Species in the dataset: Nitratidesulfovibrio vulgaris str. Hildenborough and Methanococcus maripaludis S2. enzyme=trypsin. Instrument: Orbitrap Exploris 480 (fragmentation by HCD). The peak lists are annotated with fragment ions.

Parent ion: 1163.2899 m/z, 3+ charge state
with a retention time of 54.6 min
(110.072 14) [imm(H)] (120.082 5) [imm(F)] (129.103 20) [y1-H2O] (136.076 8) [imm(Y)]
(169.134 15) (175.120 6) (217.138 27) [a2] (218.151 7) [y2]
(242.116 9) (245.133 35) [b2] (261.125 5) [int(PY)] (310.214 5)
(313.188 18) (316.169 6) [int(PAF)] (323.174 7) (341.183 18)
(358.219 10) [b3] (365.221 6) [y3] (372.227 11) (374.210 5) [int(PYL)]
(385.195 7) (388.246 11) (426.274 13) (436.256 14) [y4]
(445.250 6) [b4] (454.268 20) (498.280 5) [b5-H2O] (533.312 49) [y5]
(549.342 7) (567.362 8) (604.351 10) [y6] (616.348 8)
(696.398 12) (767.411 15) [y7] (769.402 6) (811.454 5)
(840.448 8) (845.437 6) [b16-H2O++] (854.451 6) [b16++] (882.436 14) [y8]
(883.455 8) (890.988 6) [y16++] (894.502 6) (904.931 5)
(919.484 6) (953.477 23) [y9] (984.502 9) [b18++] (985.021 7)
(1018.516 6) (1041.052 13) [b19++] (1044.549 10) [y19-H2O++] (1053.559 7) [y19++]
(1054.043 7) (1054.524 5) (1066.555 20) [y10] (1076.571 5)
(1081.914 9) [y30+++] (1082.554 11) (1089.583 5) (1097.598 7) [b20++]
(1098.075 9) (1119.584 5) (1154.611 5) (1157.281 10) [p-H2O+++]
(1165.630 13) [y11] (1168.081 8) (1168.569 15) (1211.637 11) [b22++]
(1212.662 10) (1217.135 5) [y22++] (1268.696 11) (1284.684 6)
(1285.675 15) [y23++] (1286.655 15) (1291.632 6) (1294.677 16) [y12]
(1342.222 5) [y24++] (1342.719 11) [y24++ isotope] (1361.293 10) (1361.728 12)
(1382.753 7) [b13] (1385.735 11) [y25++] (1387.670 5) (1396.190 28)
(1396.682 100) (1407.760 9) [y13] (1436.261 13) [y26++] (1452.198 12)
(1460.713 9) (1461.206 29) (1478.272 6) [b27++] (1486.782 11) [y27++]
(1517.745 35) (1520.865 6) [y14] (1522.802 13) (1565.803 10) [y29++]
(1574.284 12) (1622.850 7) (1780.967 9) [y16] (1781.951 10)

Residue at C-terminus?
Lysine, written K.

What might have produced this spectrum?
MLLSATTSIHDLVTSHPYLIEVLADYAPAFAK
Posterior probability: 99%